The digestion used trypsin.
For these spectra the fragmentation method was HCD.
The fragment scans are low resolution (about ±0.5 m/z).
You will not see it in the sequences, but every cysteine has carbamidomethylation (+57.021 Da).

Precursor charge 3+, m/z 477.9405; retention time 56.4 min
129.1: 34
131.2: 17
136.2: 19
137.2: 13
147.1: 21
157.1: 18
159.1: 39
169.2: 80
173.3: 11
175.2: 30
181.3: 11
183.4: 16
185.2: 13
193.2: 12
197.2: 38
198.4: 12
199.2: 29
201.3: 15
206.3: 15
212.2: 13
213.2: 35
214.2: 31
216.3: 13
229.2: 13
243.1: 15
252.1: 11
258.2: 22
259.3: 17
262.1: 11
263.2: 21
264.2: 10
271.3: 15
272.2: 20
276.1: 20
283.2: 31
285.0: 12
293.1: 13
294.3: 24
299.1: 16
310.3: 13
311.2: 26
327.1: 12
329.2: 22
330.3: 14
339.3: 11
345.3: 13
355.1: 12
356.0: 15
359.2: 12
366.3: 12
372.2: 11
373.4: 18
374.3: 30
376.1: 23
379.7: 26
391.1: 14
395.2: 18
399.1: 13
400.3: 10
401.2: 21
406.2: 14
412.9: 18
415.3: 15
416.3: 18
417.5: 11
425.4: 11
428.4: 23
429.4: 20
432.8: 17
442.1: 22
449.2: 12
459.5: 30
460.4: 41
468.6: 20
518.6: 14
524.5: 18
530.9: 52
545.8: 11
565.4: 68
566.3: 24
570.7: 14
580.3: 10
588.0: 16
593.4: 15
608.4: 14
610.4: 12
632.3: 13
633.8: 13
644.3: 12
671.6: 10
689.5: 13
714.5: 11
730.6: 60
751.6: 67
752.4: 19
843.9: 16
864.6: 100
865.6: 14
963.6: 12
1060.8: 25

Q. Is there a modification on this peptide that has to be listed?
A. No reportable modification.

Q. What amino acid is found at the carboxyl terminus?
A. Arginine, R.

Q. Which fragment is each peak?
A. y_8+ = 864.6 | y_5+ = 565.4 | y_7+ = 751.6 | y_10++ = 530.9 | b_2+ = 159.1 | y_1+ = 175.2 | y_3-H2O+ = 311.2 | y_10+ = 1060.8 | y_5+ isotope = 566.3 | y_4+ = 428.4 | b_3+ = 258.2 | y_2+ = 272.2 | y_7+ isotope = 752.4 | y_8++ = 432.8 | a_2+ = 131.2 | y_11++ = 588.0 | y_8+ isotope = 865.6 | y_9+ = 963.6 | b_4+ = 372.2

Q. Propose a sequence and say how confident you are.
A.
1) TGVNPVLSVHVGPR [firm]

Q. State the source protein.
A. DegV domain-containing protein DR_0500 (DR_0500, Q9RX15), residues 259 to 272.

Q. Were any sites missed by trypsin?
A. No, none.

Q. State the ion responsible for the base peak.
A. It is y_8+ at m/z 864.6: the last 8 residues (LSVHVGPR), charge 1+.

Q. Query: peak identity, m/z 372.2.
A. Identity of m/z 372.2: b_4+ - the first 4 residues (TGVN), charge 1+.